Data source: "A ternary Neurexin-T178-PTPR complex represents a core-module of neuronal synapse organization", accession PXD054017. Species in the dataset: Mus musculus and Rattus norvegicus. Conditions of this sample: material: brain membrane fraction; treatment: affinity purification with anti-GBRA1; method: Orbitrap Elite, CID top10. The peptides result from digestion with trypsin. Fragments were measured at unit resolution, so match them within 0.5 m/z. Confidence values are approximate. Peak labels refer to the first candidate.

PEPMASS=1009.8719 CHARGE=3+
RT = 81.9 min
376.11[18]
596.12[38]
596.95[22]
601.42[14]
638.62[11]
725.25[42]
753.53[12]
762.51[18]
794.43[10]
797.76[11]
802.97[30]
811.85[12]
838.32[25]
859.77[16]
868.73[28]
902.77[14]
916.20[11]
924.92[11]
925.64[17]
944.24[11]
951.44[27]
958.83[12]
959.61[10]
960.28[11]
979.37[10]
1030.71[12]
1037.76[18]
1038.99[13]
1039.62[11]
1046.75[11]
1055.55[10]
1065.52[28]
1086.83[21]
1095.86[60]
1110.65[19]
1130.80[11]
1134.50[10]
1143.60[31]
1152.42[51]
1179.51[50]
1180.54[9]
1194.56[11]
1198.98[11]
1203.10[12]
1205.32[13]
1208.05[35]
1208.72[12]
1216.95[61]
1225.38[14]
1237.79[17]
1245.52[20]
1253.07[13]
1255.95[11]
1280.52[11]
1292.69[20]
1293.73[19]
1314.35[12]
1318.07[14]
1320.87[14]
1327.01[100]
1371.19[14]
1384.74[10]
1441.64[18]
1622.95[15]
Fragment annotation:
y3 376.11
y5 596.12
y6 725.25
y7 838.32
y8 951.44
y9 1065.52
y10 1179.51
y11 1292.69
y25(2+) 1371.19
b5 601.42
b11 1208.72
b14(2+) 762.51
b15 1622.95
b15(2+) 811.85
b16(2+) 868.73
b17(2+) 924.92
b20(2+) 1095.86
b21(2+) 1152.42
b22(2+) 1216.95
b24(2+) 1327.01
y14-H2O(2+) 794.43
b17-H2O(2+) 916.20
b21-H2O(2+) or b21-NH3(2+) 1143.60
b22-H2O(2+) or b22-NH3(2+) 1208.05
y10 iso1 1180.54
y11 iso1 1293.73
Proposed peptide: TWVLTPKVPEGDVTVILNNLLEGYDNK
Confidence in the match: very high, 99%
Competing matches: -
Monoisotopic mass: 3026.5965 Da
Error: -0.9 ppm
Matched intensity: 59%
Cleavages seen: 13 of 26
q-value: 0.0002
Observed mass: 3026.594 Da